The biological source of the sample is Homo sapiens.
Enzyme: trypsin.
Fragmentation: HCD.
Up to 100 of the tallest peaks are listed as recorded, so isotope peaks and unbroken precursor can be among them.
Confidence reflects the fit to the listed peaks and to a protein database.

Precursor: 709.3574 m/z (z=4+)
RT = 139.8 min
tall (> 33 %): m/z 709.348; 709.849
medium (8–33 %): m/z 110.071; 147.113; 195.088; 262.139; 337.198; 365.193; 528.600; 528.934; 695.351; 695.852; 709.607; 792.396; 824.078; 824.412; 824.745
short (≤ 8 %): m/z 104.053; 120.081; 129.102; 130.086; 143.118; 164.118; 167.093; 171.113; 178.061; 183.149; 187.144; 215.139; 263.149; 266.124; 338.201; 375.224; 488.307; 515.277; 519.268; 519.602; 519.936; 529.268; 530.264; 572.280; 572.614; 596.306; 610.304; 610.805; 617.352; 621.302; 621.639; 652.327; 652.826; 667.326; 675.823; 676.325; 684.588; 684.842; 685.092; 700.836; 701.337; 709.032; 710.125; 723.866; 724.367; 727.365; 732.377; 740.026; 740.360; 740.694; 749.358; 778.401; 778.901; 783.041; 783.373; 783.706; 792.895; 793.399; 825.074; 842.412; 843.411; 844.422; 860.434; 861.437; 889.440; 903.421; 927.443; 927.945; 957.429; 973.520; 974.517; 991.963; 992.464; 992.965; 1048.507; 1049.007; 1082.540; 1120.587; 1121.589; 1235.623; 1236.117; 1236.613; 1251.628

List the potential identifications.
VAGHPLAQNERC[Carbamidomethyl]LHMFLQDEIIDK
How sure: almost certain

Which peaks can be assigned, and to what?
147.113 = y1; 262.139 = y2; 375.224 = y3; 488.307 = y4; 617.352 = y5; 732.377 = y6; 860.434 = y7; 973.520 = y8; 1120.587 = y9; 1251.628 = y10; 1235.623 = y20^2+; 824.078 = y20^3+; 684.588 = y23^4+; 171.113 = b2; 365.193 = b4; 667.326 = b12^2+; 723.866 = b13^2+; 792.396 = b14^2+; 528.600 = b14^3+; 572.280 = b15^3+; 621.302 = b16^3+; 740.026 = b19^3+; 783.041 = b20^3+; 129.102 = y1-18; 130.086 = y1-17; 843.411 = y7-17; 143.118 = a2; 337.198 = a4; 167.093 = internal-GH-28; 195.088 = internal-GH; 266.124 = internal-AGH; 104.053 = immonium M; 110.071 = immonium H; 120.081 = immonium F; 338.201 = a4 iso1; 528.934 = b14^3+ iso1; 529.268 = b14^3+ iso2; 572.614 = b15^3+ iso1; 621.639 = b16^3+ iso1; 684.842 = y23^4+ iso1; 685.092 = y23^4+ iso2; 724.367 = b13^2+ iso1; 740.360 = b19^3+ iso1; 740.694 = b19^3+ iso2; 783.373 = b20^3+ iso1; 783.706 = b20^3+ iso2; 792.895 = b14^2+ iso1; 793.399 = b14^2+ iso2; 824.412 = y20^3+ iso1; 824.745 = y20^3+ iso2; 825.074 = y20^3+ iso3; 861.437 = y7 iso1; 974.517 = y8 iso1; 1121.589 = y9 iso1; 1236.117 = y20^2+ iso1; 1236.613 = y20^2+ iso2